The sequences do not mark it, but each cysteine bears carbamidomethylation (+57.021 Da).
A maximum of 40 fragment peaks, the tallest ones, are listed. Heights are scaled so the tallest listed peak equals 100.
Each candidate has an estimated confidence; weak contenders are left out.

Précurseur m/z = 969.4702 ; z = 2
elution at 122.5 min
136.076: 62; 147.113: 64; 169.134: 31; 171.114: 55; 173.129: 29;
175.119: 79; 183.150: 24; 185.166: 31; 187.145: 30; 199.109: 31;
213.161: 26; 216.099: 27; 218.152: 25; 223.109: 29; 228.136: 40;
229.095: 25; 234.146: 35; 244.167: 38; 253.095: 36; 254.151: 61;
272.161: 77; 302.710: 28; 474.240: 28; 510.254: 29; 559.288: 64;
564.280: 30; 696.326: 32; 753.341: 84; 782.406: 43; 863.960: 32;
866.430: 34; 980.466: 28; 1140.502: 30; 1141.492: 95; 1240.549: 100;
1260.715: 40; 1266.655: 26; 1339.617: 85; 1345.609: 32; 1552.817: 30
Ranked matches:
1) LGVNNTVVCN(deam)LGGEEFSK (very likely)
Modified residues: deamidation on N10
Error: +3.0 ppm
Backbone bonds with an ion: 10 of 17
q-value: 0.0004
From protein: 26S rRNA (cytosine-C(5))-methyltransferase nsun-1 (nsun-1, Q9TYV5)
Residues: 353-370
Protein's organism: Caenorhabditis elegans
Observed mass: 1936.926 Da
Residues whose order the peaks leave open: L1-G2, V3-T6, C9-N10, G13-E14, E15-F16
Ion assignments: y1 = 147.11, b2 = 171.11, int(LGG) = 228.14, y2 = 234.15, y4 = 510.25, y6 = 696.33, y7 = 753.34, y8 = 866.43, y10 = 1141.49, y11 = 1240.55, y12 = 1339.62

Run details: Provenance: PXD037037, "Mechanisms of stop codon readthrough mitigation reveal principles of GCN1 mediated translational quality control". Species in the dataset: Caenorhabditis elegans and Homo sapiens. Cleaved with trypsin. Fragmentation was carried out by HCD, with Q Exactive HF as the instrument.